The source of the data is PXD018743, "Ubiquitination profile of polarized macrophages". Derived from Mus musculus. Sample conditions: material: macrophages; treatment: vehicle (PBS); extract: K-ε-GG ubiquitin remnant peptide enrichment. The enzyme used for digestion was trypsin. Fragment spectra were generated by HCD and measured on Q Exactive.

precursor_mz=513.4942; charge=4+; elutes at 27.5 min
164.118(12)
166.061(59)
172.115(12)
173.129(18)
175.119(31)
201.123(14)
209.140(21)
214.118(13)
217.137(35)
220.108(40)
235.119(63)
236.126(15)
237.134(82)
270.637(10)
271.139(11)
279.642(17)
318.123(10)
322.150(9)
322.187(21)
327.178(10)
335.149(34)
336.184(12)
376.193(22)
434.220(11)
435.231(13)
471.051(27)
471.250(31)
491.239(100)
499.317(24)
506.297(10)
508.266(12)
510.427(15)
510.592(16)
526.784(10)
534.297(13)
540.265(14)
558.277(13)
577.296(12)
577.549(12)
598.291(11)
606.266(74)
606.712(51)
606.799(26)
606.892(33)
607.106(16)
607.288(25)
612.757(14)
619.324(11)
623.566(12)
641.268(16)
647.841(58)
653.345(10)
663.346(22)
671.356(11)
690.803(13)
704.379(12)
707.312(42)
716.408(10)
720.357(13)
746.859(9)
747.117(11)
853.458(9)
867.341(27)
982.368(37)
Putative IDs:
* VHPHSLVGK(+114.04)DC(+57.02)TDGVC(+57.02)R, probability 0.99
PTMs: a diglycine remnant of ubiquitin on K9, carbamidomethylation on C11 and carbamidomethylation on C16; Formula: C83H135N29O28S2; Calculated monoisotopic mass: 2049.9473 Da; Precursor error: +0.2 ppm; Explained intensity: 52%; Species: Mus musculus; Order not fixed by the main ion series: V1-H2, P3-H4
Identified fragments:
internal SL-CO: 173.129
y1: 175.119
internal SL: 201.123
a2: 209.140
internal HP: 235.119
b4++: 236.126
b2: 237.134
b5-H2O++: 270.637
b5++: 279.642
y2-NH3: 318.123
internal PHS: 322.150
b6-H2O++: 327.178
y2: 335.149
b6++: 336.184
y3: 434.220
b4: 471.250
y4: 491.239
b9-NH3++: 526.784
b5-H2O: 540.265
b5: 558.277
y5: 606.266
y9++: 612.757
y10++: 641.268
b6-H2O: 653.345
b6: 671.356
y11++: 690.803
y6: 707.312
y7: 867.341
y8: 982.368